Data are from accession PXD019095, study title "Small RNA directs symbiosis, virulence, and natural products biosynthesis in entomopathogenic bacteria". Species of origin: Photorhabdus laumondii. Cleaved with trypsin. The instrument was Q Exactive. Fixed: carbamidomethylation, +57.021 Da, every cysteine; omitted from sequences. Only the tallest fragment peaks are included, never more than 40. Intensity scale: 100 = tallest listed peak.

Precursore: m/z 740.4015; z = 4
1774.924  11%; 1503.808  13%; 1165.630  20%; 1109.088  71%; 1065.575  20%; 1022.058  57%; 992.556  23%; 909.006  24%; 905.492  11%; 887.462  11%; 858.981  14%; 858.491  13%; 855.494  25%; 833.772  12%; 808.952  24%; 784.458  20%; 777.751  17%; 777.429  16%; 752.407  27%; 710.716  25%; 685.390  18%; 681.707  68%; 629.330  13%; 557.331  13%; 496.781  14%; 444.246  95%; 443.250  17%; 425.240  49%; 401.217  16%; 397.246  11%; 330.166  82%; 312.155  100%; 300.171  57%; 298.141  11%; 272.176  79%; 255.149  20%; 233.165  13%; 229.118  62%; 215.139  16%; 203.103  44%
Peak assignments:
y4	444.246
y5	557.331
y6	685.390
y7	784.458
y8	855.494
y9	992.556
y9^2+	496.781
y13	1503.808
y13^2+	752.407
y14^2+	808.952
y15^2+	858.491
y16^2+	909.006
y18^2+	1022.058
y18^3+	681.707
y19^2+	1065.575
y19^3+	710.716
y20^2+	1109.088
y21^2+	1165.630
y21^3+	777.429
b2	229.118
b3	330.166
b4	443.250
b5	629.330
b3-H2O	312.155
b4-H2O	425.240
LT internal	215.139
LW-CO internal	272.176
PAE internal	298.141
LW internal	300.171
TLW internal	401.217
y21^3+ 13C	777.751
y15^2+ 13C	858.981
ID: DLTLWLSSPETVIHNFIHAVQIPAEK
Assignment confidence: confident
Other possibilities: none in contention
Mods: none
Elemental formula: C137H212N34O39
Calculated mass: 2957.5651 Da
Precursor error: +4.0 ppm
Neutral mass: 2957.577 Da
Order not shown by the fragments: D1-L2, P9-E10, H14-I17, P23-K26